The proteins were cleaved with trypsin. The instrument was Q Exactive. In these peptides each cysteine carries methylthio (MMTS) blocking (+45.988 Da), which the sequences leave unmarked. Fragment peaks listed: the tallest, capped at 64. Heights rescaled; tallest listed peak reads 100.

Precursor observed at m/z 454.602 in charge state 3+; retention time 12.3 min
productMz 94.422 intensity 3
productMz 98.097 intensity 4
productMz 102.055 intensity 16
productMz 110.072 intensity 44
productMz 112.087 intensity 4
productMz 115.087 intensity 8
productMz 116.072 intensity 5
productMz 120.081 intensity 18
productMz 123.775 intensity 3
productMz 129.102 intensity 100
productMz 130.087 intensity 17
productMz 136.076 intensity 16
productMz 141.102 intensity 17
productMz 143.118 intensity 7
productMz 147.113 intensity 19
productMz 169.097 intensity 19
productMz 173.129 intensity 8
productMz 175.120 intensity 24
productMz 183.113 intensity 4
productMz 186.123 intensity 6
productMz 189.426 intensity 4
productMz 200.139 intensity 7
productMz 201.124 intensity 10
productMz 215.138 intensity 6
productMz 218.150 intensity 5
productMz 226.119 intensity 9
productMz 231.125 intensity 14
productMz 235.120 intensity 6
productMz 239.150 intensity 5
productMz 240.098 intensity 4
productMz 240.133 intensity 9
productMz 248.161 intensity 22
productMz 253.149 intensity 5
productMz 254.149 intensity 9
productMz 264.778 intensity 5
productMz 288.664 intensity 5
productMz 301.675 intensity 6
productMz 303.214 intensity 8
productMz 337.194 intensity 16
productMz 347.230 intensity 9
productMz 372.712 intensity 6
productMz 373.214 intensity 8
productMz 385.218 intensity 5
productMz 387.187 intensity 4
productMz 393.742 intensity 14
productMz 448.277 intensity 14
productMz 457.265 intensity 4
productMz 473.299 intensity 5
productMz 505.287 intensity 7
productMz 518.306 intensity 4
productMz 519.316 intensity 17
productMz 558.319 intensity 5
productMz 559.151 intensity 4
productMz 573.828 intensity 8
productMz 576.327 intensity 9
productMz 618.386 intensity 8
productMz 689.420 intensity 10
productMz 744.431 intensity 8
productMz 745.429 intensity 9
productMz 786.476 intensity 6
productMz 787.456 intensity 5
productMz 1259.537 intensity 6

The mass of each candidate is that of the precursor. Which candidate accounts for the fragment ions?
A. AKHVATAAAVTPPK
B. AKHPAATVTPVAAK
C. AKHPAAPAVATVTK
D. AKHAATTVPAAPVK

Candidate C.

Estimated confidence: near certain
Fragment matches: 147.113 (y1); 248.161 (y2); 347.230 (y3); 448.277 (y4); 519.316 (y5); 618.386 (y6); 689.420 (y7); 786.476 (y8); 393.742 (y8^2); 200.139 (b2); 337.194 (b3); 505.287 (b5); 253.149 (b5^2); 576.327 (b6); 288.664 (b6^2); 372.712 (b8^2); 129.102 (y1-18); 130.087 (y1-17); 116.072 (y2-17^2); 183.113 (b2-17); 558.319 (b6-18); 240.133 (int(PAA)); 110.072 (imm(H))